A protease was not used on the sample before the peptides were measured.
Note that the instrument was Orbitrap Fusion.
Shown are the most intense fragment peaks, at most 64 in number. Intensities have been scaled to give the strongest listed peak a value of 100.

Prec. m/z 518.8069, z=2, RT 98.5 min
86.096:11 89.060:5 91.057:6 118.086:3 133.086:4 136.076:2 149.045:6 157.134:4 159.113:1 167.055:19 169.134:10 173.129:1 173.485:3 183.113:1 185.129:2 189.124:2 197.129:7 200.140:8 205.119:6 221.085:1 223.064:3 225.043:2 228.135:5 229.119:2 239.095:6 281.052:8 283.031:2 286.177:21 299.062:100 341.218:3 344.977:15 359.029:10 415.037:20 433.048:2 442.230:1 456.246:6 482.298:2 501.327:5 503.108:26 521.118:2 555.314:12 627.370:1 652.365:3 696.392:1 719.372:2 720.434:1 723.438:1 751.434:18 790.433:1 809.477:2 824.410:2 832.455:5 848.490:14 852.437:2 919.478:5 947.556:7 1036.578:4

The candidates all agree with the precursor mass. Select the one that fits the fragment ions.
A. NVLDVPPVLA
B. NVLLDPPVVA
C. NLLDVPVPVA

C, namely NLLDVPVPVA. The matched b and y ions number 2 for A, 6 for B and 13 for C.

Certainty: 99%
Peak identities: 189.124: y_2; 286.177: y_3; 482.298: y_5; 696.392: y_7; 809.477: y_8; 228.135: b_2; 341.218: b_3; 456.246: b_4; 555.314: b_5; 652.365: b_6; 751.434: b_7; 848.490: b_8; 947.556: b_9; 200.140: a_2; 723.438: a_7; 86.096: imm(L/I)
Probable second peptide in the scan: AILDTLYEV (2+), giving 118.086: y_1; 185.129: b_2; 627.370: b_6; 790.433: b_7; 852.437: y_7; 919.478: b_8